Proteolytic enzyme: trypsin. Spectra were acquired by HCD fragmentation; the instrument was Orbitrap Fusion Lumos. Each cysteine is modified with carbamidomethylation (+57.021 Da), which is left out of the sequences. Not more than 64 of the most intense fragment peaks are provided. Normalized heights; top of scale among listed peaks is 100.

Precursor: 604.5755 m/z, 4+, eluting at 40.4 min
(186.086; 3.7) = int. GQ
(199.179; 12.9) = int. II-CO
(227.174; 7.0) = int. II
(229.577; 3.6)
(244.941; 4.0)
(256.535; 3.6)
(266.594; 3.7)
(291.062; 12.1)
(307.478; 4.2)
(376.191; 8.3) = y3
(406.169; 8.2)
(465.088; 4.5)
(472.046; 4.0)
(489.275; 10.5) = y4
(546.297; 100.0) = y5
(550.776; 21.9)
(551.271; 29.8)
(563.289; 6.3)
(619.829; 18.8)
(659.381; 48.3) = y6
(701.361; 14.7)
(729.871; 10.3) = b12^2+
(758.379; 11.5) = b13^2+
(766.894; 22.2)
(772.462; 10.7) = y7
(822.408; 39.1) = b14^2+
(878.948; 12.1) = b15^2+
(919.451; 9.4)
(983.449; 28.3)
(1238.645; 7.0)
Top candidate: KLFVEHGQEIYNGQIIGLNSR (prob. 90%)
PTMs: none; Calculated monoisotopic mass: 2414.2706 Da; Precursor error: +0.9 ppm; Intensity explained: 57%; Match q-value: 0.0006; Residues the ladder does not order: K1-N12, N19-R21